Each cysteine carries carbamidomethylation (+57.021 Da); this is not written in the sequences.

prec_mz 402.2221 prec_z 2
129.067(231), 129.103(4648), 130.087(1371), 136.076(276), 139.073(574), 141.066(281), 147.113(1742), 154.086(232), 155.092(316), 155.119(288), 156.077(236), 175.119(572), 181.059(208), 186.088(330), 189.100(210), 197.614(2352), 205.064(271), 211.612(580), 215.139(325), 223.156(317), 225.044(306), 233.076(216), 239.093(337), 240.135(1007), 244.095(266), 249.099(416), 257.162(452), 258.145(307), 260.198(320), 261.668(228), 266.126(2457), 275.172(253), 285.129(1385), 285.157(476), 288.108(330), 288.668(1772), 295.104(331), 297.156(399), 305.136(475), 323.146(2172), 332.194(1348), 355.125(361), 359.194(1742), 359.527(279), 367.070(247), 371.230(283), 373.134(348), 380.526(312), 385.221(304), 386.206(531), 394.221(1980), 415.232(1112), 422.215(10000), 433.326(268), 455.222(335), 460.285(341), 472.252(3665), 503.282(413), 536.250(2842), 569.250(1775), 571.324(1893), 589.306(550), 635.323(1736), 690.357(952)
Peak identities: y(1)-H2O 129.103, y(1)-NH3 130.087, y(1) 147.113, y(3)-H2O 257.162, y(3)-NH3 258.145, y(6)-NH3²⁺ 266.126, y(3) 275.172, y(4) 332.194, b(3) 385.221, b(4)-NH3 455.222, b(4) 472.252
Peptide call: RVESGGAK
Confidence: highly likely
Mods: none; Molecular formula: C32H58N12O12; Precursor mass error: -0.1 ppm; Intensity explained: 27%; Protein's organism: Homo sapiens; Residues the ladder does not order: R1-E3, G6-A7

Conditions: Sample organism: Homo sapiens. Experimental condition: strain: MDA-MB-231; material: cell lysate; treatment: IMP-1088 (NMT inhibitor); dose: 100 nM; time: 24 h; medium: low-glucose DMEM with 10% FBS; extract: no SrtA control, biotin peptide enrichment. The protease here was trypsin. Fragment spectra were generated by HCD and measured on Q Exactive.